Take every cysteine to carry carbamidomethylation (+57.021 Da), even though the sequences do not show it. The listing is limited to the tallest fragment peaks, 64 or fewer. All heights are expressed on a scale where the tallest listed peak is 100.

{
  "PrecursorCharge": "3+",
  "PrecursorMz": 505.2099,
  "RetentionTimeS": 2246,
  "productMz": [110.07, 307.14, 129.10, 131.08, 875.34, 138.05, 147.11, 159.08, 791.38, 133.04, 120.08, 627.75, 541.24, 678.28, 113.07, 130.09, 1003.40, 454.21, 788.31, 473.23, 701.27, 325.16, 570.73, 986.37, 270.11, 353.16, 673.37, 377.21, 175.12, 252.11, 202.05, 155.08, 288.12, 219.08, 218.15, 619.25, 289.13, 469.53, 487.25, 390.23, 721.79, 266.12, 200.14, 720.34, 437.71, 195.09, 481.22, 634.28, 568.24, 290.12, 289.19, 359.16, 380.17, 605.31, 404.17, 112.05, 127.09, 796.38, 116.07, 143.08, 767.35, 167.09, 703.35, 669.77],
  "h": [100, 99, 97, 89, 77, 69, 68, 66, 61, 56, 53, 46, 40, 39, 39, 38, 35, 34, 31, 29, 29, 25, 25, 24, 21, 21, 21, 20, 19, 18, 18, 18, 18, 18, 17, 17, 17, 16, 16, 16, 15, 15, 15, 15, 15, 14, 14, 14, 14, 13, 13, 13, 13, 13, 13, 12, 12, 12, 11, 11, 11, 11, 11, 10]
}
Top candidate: ASTGGHQSSCSFCK (confidence 99%)
PTMs: only the fixed ones | Precursor mass error: -0.5 ppm | Backbone bonds with an ion: 12 of 13 | Protein match: RNA binding motif protein 6 (Rbm6, S4R1W5) | Organism: Mus musculus
Assigned peaks:
  147.11 y1
  307.14 y2
  454.21 y3
  541.24 y4
  701.27 y5
  788.31 y6
  875.34 y7
  1003.40 y8
  570.73 y9++
  627.75 y11++
  678.28 y12++
  721.79 y13++
  159.08 b2
  129.10 y1-H2O
  130.09 y1-NH3
  289.13 y2-H2O
  290.12 y2-NH3
  986.37 y8-NH3
  669.77 y12-NH3++
  131.08 a2
  167.09 internal GH-CO
  195.09 internal GH
  252.11 internal GGH
  266.12 internal HQ
  353.16 internal HQS
  380.17 internal GGHQ
  110.07 immonium H
  120.08 immonium F
  133.04 immonium C(cam)
Probable co-eluting peptide: AM[Oxidation]ADEVTEK (2+, m/z 505.23): b2 219.08, y3 377.21, y5 605.31, y6 720.34, y7 791.38

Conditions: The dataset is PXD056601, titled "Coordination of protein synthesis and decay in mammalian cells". Taxon: Mus musculus. The peptides come from proteins digested with trypsin. Instrument: Orbitrap Exploris 480, HCD.